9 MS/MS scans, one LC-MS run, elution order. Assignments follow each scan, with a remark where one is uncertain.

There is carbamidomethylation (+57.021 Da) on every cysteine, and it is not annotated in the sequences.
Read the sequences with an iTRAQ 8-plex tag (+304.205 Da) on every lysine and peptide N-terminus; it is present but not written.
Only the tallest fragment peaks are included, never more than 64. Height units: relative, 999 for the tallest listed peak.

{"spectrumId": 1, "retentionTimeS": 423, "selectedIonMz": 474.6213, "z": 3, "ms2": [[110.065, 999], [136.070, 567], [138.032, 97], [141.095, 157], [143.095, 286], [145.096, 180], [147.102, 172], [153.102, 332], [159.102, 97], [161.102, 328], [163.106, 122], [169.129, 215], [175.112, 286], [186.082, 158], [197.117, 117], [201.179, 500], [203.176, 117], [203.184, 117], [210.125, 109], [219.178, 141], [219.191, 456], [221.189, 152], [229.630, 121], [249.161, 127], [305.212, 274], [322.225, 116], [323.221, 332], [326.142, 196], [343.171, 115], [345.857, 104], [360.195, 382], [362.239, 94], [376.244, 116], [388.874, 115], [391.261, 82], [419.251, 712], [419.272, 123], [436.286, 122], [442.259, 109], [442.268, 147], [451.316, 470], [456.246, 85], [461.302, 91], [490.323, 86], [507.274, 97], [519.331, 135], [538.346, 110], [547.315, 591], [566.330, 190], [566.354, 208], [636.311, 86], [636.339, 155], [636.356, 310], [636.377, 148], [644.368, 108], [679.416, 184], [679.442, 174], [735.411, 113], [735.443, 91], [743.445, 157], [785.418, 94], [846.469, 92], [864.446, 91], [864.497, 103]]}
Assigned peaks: 451.316 y1, 566.354 y2, 679.416 y3, 419.251 b1, 547.315 b2, 644.368 b3, 743.445 b4, 391.261 a1, 305.212 whole tag
Top hit: NQPVIDK
Certainty: 0.85

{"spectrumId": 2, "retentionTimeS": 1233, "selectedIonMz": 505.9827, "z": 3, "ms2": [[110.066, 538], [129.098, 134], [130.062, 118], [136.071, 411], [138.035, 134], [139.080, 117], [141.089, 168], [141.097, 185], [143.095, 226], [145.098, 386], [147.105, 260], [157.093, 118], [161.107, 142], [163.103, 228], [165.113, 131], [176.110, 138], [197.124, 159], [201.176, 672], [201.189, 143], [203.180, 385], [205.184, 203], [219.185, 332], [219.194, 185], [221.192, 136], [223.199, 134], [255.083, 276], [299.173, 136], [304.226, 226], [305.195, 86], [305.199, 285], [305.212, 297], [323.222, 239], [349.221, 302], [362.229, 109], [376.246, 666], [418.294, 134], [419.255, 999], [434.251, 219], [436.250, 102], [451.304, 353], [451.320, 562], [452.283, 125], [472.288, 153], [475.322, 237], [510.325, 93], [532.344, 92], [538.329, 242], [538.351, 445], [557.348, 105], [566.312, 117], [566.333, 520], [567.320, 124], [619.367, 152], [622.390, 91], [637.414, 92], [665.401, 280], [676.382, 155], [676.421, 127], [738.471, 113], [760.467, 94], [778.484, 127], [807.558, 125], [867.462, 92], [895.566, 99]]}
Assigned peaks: 451.320 y1, 538.351 y2, 637.414 y3, 738.471 y4, 419.255 b1, 566.333 b2, 665.401 b3, 778.484 b4, 760.467 b4-18, 538.329 a2, 305.212 whole tag
Top hit: NFVLTVSK
Certainty: 0.95

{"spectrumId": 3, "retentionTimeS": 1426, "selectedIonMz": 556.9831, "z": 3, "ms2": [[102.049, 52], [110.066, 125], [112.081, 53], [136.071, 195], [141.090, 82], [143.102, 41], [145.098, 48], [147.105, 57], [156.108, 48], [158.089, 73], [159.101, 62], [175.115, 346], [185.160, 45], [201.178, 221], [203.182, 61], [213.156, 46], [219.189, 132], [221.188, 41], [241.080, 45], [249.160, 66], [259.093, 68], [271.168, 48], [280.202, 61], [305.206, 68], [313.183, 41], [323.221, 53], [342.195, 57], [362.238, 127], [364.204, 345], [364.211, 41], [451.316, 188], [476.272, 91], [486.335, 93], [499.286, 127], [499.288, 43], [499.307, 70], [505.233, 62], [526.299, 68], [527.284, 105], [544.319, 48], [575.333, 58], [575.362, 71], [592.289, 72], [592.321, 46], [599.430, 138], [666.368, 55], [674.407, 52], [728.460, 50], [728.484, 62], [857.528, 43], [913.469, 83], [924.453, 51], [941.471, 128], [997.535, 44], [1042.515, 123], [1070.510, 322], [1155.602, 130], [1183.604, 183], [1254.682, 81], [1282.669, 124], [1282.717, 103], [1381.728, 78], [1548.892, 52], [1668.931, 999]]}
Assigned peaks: 924.453 y8, 1282.669 b9, 1381.728 b10, 158.089 y1-17, 1668.931 prec
Top hit: VIVEEM(+15.99)GFGVLR
Certainty: 0.25

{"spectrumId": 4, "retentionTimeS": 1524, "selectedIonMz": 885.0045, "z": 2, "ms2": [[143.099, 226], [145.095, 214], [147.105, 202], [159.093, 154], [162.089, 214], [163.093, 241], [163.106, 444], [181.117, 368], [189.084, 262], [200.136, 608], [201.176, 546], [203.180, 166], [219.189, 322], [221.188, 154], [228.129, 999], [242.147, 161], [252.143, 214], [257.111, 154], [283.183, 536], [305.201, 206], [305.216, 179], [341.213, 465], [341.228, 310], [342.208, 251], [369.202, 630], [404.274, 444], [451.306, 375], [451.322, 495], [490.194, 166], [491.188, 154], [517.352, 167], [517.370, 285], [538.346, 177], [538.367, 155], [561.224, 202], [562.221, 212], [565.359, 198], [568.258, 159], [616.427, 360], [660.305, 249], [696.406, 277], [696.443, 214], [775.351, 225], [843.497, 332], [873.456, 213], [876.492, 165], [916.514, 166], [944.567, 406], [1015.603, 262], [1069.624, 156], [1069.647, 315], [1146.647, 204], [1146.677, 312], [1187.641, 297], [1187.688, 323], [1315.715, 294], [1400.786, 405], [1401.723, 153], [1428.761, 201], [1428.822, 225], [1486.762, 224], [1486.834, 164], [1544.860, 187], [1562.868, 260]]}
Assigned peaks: none made
Top hit: no confident match

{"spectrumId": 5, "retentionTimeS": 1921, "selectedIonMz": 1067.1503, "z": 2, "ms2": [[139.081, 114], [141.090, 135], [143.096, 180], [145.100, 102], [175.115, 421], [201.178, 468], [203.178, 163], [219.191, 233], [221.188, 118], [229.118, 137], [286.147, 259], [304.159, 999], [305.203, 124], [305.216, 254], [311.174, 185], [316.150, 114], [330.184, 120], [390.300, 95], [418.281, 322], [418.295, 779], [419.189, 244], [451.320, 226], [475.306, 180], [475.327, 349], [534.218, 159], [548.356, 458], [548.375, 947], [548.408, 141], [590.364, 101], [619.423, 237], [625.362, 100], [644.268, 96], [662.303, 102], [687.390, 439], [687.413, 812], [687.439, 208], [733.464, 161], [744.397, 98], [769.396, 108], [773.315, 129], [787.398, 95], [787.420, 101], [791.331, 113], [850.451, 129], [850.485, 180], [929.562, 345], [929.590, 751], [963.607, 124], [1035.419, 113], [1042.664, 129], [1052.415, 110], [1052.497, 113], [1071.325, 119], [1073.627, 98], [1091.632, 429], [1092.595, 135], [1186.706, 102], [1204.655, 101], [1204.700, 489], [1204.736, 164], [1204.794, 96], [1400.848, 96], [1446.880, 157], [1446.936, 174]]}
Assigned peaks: none made
Top hit: unidentified

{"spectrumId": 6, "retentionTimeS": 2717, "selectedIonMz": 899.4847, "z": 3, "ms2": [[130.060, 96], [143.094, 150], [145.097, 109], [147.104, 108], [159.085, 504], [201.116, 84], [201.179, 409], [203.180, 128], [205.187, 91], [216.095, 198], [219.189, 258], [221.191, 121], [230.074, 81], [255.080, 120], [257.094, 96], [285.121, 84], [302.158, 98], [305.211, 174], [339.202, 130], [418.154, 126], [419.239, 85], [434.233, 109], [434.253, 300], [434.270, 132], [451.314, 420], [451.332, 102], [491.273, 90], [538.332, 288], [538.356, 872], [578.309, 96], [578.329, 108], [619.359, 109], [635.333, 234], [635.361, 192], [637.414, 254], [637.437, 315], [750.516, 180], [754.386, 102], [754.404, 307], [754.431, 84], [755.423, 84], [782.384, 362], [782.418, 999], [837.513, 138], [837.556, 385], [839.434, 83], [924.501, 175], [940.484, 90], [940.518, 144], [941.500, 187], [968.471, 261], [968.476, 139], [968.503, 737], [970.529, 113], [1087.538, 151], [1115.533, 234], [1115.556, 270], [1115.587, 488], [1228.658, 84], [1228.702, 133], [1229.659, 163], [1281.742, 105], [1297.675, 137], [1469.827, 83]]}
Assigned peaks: none made
Top hit: none found

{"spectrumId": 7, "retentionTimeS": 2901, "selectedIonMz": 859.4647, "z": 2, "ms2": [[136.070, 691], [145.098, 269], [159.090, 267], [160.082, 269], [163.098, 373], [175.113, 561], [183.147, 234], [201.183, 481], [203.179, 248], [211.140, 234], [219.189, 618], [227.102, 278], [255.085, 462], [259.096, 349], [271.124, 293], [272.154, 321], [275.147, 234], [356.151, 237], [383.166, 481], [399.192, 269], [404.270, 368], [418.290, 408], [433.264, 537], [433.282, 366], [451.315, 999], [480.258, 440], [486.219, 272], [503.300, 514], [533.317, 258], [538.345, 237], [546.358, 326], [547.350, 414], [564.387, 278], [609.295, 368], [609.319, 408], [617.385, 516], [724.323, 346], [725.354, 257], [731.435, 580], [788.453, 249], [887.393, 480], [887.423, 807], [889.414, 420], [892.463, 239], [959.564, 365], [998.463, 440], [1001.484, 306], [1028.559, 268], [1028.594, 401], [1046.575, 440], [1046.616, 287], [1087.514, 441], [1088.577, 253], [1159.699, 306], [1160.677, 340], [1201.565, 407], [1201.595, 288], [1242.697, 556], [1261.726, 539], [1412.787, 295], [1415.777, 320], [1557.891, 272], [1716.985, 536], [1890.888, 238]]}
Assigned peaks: none made
Top hit: no reliable match

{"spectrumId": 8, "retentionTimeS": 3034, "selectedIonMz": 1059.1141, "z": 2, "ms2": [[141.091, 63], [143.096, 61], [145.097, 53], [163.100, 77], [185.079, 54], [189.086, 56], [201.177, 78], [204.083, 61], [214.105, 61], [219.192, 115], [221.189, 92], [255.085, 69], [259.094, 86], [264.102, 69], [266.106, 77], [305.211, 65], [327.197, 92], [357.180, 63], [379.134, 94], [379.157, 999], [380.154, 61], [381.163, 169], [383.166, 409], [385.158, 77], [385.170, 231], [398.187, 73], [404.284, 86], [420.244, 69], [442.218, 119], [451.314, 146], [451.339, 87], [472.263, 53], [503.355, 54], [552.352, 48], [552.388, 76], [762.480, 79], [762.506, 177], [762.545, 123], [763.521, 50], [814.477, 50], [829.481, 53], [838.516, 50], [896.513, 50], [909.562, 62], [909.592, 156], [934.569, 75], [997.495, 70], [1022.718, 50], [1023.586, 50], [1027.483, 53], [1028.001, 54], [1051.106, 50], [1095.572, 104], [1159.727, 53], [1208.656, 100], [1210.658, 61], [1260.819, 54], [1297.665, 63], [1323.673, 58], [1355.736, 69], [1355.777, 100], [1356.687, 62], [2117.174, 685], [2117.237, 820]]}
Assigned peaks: none made
Top hit: no reliable match

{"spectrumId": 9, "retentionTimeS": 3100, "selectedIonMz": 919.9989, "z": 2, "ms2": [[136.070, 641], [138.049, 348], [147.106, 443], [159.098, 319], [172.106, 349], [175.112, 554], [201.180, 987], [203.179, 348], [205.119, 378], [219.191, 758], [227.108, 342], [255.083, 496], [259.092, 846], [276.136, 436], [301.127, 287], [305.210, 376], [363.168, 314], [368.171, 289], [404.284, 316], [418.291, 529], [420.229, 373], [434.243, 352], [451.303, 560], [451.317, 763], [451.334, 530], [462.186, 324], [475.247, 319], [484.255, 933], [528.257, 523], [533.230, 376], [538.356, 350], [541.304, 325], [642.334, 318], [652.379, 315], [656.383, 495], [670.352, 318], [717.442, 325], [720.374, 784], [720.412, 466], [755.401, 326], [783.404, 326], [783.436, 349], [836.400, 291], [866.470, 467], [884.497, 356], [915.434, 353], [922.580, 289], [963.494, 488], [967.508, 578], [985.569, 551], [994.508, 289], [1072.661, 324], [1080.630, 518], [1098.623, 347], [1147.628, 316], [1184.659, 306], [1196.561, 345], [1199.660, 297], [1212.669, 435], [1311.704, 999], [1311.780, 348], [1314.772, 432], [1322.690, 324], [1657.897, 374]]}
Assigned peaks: none made
Top hit: no reliable match

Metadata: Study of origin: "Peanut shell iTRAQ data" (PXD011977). Organism(s): Arachis hypogaea. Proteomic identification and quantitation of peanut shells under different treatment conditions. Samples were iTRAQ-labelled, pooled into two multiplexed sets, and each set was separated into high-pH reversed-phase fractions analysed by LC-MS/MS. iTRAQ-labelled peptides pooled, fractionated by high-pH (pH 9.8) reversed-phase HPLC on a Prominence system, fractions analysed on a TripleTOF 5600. Experimental condition: run type: fraction series; material: shell; extract: high-pH reversed-phase peptide fraction; itraq channels: mixed treatment conditions. Proteolysis was carried out with trypsin. Instrument used: TripleTOF 5600.